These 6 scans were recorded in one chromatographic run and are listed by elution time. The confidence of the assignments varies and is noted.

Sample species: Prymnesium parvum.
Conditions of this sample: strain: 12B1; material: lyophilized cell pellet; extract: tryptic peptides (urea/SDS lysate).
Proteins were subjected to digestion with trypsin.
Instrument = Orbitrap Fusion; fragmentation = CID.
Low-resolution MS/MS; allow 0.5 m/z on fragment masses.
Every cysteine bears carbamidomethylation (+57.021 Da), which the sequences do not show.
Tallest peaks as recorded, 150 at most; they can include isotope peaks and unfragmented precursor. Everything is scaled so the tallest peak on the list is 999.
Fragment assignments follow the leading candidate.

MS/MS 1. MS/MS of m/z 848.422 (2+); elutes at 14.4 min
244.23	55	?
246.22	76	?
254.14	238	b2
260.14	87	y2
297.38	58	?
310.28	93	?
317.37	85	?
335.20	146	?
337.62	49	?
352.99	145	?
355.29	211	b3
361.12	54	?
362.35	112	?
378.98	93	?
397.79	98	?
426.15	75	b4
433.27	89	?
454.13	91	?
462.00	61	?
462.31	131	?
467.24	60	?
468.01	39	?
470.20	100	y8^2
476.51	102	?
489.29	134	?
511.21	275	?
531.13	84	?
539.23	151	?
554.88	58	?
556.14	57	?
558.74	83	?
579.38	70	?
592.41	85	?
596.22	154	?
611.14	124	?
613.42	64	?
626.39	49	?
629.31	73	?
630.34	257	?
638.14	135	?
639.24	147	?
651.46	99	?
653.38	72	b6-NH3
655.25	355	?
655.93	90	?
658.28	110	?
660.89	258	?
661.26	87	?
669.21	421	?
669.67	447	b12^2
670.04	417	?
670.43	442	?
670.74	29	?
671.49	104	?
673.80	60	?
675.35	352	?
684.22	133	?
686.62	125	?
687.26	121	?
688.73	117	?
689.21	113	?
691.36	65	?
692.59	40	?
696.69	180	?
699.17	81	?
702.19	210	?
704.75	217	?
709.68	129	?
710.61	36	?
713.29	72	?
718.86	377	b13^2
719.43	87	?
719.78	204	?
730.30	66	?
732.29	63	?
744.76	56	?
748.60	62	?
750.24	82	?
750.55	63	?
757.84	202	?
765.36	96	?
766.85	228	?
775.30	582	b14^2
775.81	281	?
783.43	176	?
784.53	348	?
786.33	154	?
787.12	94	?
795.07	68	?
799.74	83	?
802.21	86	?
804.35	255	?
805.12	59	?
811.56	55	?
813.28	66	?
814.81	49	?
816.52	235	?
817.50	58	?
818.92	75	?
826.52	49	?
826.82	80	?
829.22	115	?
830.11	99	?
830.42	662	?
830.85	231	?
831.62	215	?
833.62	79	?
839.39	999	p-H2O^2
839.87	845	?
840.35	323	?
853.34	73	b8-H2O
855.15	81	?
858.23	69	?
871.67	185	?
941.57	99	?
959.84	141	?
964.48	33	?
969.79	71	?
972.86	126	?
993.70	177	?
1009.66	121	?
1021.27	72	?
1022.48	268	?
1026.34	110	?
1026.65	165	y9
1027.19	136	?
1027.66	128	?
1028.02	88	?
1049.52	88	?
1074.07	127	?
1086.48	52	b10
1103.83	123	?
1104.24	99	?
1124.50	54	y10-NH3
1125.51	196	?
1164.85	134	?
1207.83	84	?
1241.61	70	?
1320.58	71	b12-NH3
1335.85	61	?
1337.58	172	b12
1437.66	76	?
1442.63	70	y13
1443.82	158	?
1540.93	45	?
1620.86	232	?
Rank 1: RPTAEDSNSQNHVLK
Assignment confidence: favoured

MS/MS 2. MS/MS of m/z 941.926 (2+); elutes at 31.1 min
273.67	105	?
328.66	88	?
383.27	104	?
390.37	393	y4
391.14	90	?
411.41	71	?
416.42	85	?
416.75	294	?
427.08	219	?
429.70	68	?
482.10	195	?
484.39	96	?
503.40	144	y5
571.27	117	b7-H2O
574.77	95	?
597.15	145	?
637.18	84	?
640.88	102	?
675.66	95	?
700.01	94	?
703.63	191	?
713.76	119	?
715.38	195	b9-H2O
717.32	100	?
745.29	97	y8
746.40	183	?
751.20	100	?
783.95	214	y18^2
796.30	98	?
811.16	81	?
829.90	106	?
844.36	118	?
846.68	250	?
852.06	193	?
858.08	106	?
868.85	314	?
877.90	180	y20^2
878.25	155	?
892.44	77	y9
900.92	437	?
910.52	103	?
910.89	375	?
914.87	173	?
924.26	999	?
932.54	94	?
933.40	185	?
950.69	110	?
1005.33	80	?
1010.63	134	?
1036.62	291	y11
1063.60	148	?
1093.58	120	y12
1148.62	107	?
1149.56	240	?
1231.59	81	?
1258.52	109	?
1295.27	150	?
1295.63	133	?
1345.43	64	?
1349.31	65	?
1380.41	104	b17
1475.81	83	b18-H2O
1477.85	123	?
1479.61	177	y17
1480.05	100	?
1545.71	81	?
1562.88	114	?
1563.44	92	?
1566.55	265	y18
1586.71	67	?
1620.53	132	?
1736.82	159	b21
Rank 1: GASTSGQGSGGGSM(ox)GNALSGVK
Assignment confidence: secure

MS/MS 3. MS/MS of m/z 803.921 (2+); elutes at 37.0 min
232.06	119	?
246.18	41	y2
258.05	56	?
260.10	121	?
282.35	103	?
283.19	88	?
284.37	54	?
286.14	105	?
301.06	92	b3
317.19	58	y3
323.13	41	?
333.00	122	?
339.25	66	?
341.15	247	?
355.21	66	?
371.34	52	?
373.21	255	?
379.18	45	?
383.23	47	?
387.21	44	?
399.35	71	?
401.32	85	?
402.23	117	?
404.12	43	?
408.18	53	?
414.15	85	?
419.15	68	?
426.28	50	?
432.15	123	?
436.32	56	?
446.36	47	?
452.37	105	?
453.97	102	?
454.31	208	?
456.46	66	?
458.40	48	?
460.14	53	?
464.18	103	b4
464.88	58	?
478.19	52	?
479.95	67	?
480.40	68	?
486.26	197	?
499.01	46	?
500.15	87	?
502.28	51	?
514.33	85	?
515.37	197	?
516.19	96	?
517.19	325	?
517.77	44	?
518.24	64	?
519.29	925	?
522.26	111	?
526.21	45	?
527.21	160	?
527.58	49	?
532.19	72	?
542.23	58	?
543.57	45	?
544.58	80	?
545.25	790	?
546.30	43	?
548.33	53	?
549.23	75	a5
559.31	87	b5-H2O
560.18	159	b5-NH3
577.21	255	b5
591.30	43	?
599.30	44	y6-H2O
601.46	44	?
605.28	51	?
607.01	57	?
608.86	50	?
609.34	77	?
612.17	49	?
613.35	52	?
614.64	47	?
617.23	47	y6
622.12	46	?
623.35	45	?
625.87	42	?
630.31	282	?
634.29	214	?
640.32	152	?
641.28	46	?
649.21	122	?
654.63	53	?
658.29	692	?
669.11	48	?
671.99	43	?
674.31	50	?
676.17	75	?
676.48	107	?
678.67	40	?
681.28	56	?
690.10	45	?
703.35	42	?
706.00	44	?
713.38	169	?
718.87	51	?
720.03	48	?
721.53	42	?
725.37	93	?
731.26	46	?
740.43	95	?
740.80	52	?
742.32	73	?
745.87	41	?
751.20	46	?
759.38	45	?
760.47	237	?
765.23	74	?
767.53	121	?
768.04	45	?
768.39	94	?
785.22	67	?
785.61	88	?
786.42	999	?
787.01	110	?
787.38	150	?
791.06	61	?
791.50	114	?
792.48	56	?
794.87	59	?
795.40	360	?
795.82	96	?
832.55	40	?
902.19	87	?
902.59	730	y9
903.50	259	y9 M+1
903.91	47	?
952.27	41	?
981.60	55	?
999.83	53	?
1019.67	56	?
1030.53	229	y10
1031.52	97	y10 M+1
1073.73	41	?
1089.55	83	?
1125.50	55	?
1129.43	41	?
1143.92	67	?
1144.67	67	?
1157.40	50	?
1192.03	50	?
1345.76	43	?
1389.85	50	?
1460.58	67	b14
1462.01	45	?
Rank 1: NGEYLKPSTTAQAVK
Assignment confidence: secure

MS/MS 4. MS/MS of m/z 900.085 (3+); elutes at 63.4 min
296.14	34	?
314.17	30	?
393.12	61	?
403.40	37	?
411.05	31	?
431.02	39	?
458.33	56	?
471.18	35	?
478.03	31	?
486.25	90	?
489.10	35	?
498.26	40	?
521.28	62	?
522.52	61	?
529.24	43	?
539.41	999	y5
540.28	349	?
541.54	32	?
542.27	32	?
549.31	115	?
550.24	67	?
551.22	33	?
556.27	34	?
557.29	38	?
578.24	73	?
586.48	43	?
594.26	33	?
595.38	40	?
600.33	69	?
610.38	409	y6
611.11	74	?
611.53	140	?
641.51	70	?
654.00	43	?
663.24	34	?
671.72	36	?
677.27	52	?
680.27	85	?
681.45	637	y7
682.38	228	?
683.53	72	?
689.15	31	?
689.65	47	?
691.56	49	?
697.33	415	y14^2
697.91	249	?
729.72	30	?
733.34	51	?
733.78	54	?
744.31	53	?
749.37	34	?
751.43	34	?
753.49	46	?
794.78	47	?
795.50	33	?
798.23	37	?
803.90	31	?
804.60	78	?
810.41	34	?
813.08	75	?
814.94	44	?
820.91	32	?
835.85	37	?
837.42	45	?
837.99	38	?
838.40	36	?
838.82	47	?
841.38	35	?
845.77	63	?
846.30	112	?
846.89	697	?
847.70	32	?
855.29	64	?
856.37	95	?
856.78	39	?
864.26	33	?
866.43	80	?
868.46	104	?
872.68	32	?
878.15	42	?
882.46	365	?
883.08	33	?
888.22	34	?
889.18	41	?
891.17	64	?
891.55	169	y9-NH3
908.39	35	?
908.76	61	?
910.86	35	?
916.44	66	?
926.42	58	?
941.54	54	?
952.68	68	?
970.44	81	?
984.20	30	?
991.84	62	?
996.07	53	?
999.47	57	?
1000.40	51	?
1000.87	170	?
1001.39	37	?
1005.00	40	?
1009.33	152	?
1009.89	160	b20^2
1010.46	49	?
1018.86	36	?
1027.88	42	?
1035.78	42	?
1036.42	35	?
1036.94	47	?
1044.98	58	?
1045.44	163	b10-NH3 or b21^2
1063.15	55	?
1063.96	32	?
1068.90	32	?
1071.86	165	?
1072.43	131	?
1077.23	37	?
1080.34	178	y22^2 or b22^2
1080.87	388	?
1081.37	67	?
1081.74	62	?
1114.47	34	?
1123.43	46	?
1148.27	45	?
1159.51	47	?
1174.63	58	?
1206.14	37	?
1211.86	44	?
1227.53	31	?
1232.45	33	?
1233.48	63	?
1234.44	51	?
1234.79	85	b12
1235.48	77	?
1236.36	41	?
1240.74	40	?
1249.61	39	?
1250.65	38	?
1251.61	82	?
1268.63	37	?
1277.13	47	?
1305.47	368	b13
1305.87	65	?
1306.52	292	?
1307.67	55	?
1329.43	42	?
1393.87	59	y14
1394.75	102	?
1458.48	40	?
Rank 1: SSSYDAANHETAAPTDGDNLAAPPVVK
Assignment confidence: secure

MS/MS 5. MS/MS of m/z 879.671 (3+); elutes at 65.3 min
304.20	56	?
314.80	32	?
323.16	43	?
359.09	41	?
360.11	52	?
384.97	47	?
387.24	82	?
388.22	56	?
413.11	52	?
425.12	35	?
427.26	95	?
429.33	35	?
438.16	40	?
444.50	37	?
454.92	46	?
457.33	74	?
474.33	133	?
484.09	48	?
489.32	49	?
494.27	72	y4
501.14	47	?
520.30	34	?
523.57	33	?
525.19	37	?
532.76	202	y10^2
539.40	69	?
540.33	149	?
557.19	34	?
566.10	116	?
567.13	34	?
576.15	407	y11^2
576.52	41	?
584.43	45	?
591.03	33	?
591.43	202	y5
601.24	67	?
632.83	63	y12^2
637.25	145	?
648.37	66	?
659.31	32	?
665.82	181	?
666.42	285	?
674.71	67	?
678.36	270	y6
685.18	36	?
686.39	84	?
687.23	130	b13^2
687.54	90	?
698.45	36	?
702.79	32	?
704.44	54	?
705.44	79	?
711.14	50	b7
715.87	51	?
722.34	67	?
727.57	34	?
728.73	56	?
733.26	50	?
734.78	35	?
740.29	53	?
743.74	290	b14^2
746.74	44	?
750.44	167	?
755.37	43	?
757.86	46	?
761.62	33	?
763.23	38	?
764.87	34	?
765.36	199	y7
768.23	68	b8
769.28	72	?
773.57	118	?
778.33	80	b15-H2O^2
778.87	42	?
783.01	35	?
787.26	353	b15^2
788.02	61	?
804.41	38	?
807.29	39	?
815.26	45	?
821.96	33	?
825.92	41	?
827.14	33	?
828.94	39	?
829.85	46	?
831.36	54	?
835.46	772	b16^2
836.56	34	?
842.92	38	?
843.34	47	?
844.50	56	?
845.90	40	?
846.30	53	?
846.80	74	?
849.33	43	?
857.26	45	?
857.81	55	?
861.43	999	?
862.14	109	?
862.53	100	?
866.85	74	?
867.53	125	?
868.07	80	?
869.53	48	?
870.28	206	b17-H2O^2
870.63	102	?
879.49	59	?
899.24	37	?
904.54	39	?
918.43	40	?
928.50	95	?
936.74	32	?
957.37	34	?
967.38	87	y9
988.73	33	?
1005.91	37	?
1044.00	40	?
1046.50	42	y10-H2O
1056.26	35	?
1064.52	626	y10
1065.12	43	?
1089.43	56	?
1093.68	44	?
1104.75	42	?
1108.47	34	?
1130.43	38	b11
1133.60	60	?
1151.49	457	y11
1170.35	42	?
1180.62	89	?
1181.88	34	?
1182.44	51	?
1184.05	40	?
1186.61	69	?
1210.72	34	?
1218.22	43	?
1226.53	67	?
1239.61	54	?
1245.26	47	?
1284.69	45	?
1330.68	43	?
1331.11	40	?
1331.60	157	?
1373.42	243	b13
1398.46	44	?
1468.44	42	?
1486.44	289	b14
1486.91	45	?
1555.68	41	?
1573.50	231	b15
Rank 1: FGCSGSDGCSDDQISPSDSSPMSTR
Assignment confidence: secure

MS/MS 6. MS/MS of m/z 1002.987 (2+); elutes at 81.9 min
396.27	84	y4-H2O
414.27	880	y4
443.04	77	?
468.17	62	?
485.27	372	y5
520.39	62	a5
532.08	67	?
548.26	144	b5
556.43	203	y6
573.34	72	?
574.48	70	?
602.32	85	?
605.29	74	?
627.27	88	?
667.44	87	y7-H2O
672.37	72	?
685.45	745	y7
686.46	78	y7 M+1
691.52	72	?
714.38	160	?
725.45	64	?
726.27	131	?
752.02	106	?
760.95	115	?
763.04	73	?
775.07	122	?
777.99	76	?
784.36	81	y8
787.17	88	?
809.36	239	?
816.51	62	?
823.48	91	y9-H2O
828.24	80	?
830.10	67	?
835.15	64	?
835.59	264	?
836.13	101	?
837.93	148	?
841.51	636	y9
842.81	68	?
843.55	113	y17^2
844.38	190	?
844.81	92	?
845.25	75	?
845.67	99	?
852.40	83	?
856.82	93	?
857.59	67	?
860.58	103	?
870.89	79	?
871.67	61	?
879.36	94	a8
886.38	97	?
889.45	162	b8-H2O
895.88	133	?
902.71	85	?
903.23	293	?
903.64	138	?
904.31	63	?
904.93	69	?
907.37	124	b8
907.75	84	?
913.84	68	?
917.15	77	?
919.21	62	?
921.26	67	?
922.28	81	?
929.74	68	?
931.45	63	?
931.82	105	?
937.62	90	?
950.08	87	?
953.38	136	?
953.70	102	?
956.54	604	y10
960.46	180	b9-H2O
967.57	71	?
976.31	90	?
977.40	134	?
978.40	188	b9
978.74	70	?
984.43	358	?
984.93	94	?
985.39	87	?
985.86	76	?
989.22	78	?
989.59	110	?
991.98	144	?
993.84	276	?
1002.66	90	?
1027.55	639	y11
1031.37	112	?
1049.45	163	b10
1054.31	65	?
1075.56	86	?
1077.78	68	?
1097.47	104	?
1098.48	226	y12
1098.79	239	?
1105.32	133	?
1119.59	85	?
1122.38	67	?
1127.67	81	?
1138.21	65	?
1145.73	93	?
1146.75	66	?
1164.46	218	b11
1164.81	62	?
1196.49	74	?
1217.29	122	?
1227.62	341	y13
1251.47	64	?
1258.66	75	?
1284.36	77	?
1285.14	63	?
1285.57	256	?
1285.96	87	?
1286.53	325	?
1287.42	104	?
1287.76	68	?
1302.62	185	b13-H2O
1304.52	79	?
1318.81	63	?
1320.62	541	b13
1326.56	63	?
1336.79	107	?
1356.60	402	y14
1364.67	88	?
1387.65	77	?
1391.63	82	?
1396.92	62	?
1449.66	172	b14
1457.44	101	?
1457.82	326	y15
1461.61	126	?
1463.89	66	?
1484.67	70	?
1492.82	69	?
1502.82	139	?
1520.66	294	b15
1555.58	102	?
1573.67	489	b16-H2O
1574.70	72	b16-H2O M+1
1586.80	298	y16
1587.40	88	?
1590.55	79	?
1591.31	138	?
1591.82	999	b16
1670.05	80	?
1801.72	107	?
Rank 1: YGVVETEEAADGVEAAPLGK
Assignment confidence: secure